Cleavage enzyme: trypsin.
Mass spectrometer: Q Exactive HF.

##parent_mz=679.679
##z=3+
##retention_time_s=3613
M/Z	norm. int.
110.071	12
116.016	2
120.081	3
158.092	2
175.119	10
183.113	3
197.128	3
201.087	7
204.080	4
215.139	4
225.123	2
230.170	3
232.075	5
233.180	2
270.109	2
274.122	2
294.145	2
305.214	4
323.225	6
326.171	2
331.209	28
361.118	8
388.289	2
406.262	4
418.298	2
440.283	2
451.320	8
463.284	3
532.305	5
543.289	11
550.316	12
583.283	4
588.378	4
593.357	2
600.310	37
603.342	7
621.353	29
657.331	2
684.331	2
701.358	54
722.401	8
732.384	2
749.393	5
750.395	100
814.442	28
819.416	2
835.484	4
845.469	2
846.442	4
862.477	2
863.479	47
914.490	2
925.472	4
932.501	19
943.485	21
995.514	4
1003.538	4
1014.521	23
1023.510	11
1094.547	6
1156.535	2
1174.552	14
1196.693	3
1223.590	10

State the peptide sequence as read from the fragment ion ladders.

The 3+ precursor ion, m/z 679.679, has neutral mass 2036.015 Da.

y series, C-terminal residue first, counted from water plus a proton (19.018):
y1 175.119: +156.101 = R
y 331.209: +156.090 = a mass that would fit R, or G + V
y 543.289: +212.080 = a mass that would fit D + P
y 600.310: +57.021 = G
y 701.358: +101.048 = T
y 814.442: +113.084 = L/I
y 943.485: +129.043 = E
y 1014.521: +71.036 = A
y 1174.552: +160.031 = C(+57.02)
From the final y ion to the whole peptide (MH+): 862.47 = a gap (residues unknown)

Take a proton (1.007) as the start and read the b series from the N-terminus:
b1 406.262: +405.255 = T with the terminal +304.21
b2 463.284: +57.022 = G
b3 550.316: +87.032 = S
b4 621.353: +71.037 = A
b5 750.395: +129.042 = E
b6 863.479: +113.084 = L/I
b7 1023.510: +160.031 = C(+57.02)
b8 1094.547: +71.037 = A
b9 1223.590: +129.043 = E

These steps get as far as (+304.21)-TGSAELC(+57.02)AELTG[212.080][156.090]R, leaving the gaps open. I and L are not distinguished.

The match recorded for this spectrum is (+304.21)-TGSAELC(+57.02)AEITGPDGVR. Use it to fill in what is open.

212.080: PD, 212.080 by calculation
156.090: GV, 156.090 by calculation
Whole peptide: calculated 2036.017 Da, measured 2036.015.

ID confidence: secure, 99%
Interpreted peaks: 175.119 (y1); 331.209 (y3); 543.289 (y5); 600.310 (y6); 701.358 (y7); 814.442 (y8); 943.485 (y9); 1014.521 (y10); 1174.552 (y11); 406.262 (b1); 463.284 (b2); 550.316 (b3); 621.353 (b4); 750.395 (b5); 863.479 (b6); 1023.510 (b7); 1094.547 (b8); 1223.590 (b9); 158.092 (y1-17); 583.283 (y6-17); 684.331 (y7-17); 925.472 (y9-18); 1156.535 (y11-18); 532.305 (b3-18); 603.342 (b4-18); 732.384 (b5-18); 845.469 (b6-18); 593.357 (a4); 722.401 (a5); 835.484 (a6); 995.514 (a7); 197.128 (internal IT-18); 201.087 (internal AE); 204.080 (internal C(+57.02)A-28); 215.139 (internal IT); 232.075 (internal C(+57.02)A); 270.109 (internal GPD); 274.122 (internal LC(+57.02)); 361.118 (internal C(+57.02)AE); 305.214 (intact tag)